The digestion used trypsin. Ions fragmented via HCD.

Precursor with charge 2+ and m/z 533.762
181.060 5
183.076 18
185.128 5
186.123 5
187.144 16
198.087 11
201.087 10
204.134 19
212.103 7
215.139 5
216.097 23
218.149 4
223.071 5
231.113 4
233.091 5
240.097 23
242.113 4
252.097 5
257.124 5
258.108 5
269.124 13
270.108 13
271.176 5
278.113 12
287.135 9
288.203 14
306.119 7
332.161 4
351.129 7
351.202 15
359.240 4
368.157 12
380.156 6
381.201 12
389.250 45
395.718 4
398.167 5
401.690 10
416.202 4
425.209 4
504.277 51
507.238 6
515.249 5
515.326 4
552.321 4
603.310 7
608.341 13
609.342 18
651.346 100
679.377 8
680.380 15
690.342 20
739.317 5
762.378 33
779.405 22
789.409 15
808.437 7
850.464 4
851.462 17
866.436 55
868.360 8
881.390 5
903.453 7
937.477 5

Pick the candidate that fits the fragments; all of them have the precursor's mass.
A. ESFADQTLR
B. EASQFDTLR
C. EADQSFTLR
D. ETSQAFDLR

Chosen: B (EASQFDTLR).

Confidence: 0.99
Fragment ions:
183.076	b2-H2O
187.144	internal TL-CO
198.087	internal SQ-H2O
201.087	b2
215.139	internal TL
216.097	internal SQ
269.124	internal ASQ-H2O
270.108	b3-H2O
271.176	y2-NH3
287.135	internal ASQ
288.203	y2
381.201	y6-H2O++
389.250	y3
398.167	b4-H2O
425.209	y7-NH3++
504.277	y4
651.346	y5
762.378	y6-NH3
779.405	y6
866.436	y7
937.477	y8